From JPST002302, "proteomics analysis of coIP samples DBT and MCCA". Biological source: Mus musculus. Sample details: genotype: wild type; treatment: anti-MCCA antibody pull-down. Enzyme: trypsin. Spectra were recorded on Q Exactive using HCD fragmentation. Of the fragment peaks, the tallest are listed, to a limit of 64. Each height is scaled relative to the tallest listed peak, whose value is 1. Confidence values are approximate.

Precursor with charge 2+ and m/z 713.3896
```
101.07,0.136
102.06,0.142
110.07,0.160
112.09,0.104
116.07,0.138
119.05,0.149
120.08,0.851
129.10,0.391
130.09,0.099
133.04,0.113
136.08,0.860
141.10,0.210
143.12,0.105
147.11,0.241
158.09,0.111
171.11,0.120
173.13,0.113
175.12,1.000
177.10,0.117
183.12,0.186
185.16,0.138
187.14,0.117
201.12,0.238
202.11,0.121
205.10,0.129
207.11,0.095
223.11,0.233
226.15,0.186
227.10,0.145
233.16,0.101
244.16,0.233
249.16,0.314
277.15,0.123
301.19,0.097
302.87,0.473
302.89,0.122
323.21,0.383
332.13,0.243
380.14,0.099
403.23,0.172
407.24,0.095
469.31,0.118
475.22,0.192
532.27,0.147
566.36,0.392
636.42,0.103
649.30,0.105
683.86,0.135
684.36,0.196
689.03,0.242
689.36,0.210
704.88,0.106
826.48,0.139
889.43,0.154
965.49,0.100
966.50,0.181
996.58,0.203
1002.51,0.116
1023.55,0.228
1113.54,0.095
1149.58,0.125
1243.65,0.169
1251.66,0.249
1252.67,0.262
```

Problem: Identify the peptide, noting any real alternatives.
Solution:
1) [Delta:H(2)C(2)]-RIQLVEEELDR | 0.85

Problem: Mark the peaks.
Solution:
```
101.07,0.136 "imm. Q"
102.06,0.142 "imm. E"
110.07,0.160 "?"
112.09,0.104 "imm. R-17"
116.07,0.138 "?"
119.05,0.149 "?"
120.08,0.851 "?"
129.10,0.391 "?"
130.09,0.099 "?"
133.04,0.113 "?"
136.08,0.860 "?"
141.10,0.210 "?"
143.12,0.105 "?"
147.11,0.241 "?"
158.09,0.111 "y(1)-17"
171.11,0.120 "?"
173.13,0.113 "?"
175.12,1.000 "y(1)"
177.10,0.117 "?"
183.12,0.186 "b(1)"
185.16,0.138 "?"
187.14,0.117 "?"
201.12,0.238 "?"
202.11,0.121 "?"
205.10,0.129 "?"
207.11,0.095 "?"
223.11,0.233 "?"
226.15,0.186 "?"
227.10,0.145 "?"
233.16,0.101 "?"
244.16,0.233 "?"
249.16,0.314 "?"
277.15,0.123 "?"
301.19,0.097 "?"
302.87,0.473 "?"
302.89,0.122 "?"
323.21,0.383 "?"
332.13,0.243 "?"
380.14,0.099 "?"
403.23,0.172 "y(3)"
407.24,0.095 "b(3)-17"
469.31,0.118 "?"
475.22,0.192 "?"
532.27,0.147 "y(4)"
566.36,0.392 "?"
636.42,0.103 "b(5)"
649.30,0.105 "?"
683.86,0.135 "?"
684.36,0.196 "?"
689.03,0.242 "?"
689.36,0.210 "?"
704.88,0.106 "parent-17^2"
826.48,0.139 "?"
889.43,0.154 "y(7)"
965.49,0.100 "?"
966.50,0.181 "?"
996.58,0.203 "?"
1002.51,0.116 "y(8)"
1023.55,0.228 "b(8)"
1113.54,0.095 "y(9)-17"
1149.58,0.125 "?"
1243.65,0.169 "y(10)"
1251.66,0.249 "b(10)"
1252.67,0.262 "b(10) iso1"
```

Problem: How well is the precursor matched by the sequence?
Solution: m/z (calc) = 713.3884; error = +1.6 ppm.

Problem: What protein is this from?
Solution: Tropomyosin beta chain (Tpm2, P58774), residues 91 to 101 (not unique: other genes encoding it, 3).

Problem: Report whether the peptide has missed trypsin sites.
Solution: 1 altogether: after R1.

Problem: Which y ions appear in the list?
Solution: y1, y3, y4, y7, y8 and y10.